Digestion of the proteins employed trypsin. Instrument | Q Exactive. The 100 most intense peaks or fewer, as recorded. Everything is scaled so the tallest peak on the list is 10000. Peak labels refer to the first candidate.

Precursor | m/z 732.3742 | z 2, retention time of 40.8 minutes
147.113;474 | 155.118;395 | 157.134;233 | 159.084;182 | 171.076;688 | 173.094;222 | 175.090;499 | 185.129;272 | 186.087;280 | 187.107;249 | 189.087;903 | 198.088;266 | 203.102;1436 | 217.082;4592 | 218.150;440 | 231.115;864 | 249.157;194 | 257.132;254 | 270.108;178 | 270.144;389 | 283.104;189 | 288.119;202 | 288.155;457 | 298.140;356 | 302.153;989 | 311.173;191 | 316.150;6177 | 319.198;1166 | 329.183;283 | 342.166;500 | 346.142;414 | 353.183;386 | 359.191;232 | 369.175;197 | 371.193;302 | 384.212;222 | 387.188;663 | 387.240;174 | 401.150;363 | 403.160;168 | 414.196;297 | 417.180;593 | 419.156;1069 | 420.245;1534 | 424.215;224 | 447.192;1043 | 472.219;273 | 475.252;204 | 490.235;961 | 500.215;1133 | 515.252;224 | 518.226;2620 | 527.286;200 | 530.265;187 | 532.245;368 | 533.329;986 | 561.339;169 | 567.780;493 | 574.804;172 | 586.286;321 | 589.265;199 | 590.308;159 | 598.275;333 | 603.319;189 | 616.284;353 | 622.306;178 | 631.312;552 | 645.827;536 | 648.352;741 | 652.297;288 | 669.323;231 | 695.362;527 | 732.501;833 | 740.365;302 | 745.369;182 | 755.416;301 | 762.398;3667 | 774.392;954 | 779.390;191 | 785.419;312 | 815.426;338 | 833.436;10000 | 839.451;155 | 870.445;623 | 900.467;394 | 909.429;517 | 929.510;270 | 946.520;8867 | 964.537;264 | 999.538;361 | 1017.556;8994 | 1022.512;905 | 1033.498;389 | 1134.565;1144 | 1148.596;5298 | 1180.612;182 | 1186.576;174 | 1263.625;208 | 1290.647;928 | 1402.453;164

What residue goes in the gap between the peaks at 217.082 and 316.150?
The difference is 99.068, which corresponds to valine (V), residue mass 99.068.

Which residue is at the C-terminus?
Lysine (K).

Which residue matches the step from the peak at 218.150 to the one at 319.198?
Observed difference: 101.048. Matching residue: threonine (T). Residue mass: 101.048.

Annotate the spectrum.
147.113 y1 | 218.150 y2 | 319.198 y3 | 420.245 y4 | 533.329 y5 | 648.352 y6 | 762.398 y7 | 833.436 y8 | 946.520 y9 | 1017.556 y10 | 1148.596 y11 | 574.804 y11++ | 217.082 b2 | 316.150 b3 | 447.192 b4 | 518.226 b5 | 631.312 b6 | 745.369 y7-NH3 | 815.426 y8-H2O | 999.538 y10-H2O | 298.140 b3-H2O | 500.215 b5-H2O | 189.087 a2 | 288.155 a3 | 490.235 a5 | 603.319 a6 | 157.134 internal-AI-CO | 173.094 internal-TA | 185.129 internal-AI | 186.087 internal-AN | 203.102 internal-TT | 231.115 internal-VM | 302.153 internal-VMA | 346.142 internal-DVM | 414.196 internal-IAND | 417.180 internal-DVMA

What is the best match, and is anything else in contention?
- TDVMAIANDLTTAK: 99%

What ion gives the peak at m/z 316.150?
The signal at m/z 316.150 is annotated b3: the first 3 residues (TDV), charge 1+.